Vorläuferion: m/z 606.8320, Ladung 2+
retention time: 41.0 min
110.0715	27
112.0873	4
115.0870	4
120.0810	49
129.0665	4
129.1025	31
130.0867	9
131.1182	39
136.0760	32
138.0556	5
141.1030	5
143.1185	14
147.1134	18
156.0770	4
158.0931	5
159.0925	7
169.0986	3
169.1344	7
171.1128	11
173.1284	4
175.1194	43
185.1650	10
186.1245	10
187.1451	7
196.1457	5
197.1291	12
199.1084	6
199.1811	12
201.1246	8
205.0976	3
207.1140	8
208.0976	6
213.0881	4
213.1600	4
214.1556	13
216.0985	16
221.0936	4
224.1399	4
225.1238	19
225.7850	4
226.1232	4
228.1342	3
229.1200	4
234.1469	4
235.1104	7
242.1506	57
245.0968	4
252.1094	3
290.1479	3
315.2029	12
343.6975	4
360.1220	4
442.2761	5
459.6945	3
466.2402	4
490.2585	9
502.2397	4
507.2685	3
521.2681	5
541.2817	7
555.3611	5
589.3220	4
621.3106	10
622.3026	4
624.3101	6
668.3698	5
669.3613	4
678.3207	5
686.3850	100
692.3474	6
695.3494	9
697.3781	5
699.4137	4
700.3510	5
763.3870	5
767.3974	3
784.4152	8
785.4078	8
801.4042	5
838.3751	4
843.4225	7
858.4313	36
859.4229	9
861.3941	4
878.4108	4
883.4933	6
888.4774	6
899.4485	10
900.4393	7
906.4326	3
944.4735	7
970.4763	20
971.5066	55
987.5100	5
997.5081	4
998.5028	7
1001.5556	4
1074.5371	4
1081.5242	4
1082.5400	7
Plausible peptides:
1. IQIGDPVSIDR (99%)
Modifications: none | Error: -1.3 ppm | Intensity explained: 37% | Cleavage: one end was not made by the enzyme
Peak assignments: 175.1194 y1 +R | 290.1479 y2 +D | 490.2585 y4 +SI | 589.3220 y5 +V | 686.3850 y6 +P | 343.6975 y6++ | 801.4042 y7 +D | 858.4313 y8 +G | 971.5066 y9 +I | 242.1506 b2 +IQ | 158.0931 y1-NH3 | 668.3698 y6-H2O | 669.3613 y6-NH3 | 1082.5400 y10-NH3 | 541.2817 y10-H2O++ | 224.1399 b2-H2O | 225.1238 b2-NH3 | 214.1556 a2 | 112.0873 immonium R-NH3

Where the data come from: The peptides result from digestion with trypsin. The experiment used HCD for fragmentation.